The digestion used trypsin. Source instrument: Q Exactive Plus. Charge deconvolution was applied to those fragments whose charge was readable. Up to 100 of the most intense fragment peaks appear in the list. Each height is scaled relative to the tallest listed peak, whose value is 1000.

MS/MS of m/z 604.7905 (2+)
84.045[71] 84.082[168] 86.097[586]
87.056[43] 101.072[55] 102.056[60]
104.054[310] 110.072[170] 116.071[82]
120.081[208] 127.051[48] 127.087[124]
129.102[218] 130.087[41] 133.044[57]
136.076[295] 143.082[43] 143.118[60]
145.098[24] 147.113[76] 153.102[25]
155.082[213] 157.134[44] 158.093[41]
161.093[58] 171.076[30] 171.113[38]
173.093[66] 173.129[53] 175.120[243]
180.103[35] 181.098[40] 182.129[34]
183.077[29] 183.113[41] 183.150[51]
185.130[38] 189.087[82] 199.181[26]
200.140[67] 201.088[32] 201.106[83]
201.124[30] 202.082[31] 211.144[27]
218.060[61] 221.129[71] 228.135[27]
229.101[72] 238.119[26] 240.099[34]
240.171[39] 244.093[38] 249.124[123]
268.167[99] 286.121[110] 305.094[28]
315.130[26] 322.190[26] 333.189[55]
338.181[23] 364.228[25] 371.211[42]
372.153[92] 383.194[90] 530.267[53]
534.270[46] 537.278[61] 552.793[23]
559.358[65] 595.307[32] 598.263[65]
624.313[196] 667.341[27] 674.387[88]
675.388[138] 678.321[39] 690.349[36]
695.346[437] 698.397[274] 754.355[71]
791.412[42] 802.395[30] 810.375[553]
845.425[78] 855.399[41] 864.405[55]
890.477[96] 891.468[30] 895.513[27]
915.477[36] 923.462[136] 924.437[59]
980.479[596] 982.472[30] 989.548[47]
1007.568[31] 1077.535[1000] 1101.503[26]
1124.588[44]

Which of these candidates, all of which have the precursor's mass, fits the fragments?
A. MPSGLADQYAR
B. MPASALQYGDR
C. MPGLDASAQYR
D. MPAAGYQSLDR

Answer: C
Matched b and y ions per candidate: 5 for A, 4 for B, 11 for C and 4 for D.

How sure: very high
Peaks accounted for: imm(Q-NH3) (84.045), imm(L/I) (86.097), imm(Q) (101.072), imm(M) (104.054), PG-CO internal (127.087), imm(Y) (136.076), GL-CO internal (143.118), PG internal (155.082), y1-NH3 (158.093), GL internal (171.113), y1 (175.120), a2 (201.106), b2 (229.101), PGL internal (268.167), b3 (286.121), y2 (338.181), PGLD internal (383.194), y10-H2O²⁺ (530.267), y4 (537.278), y5 (624.313), y6-NH3 (678.321), y6 (695.346), y7 (810.375), y8 (923.462), y9 (980.479), y10 (1077.535)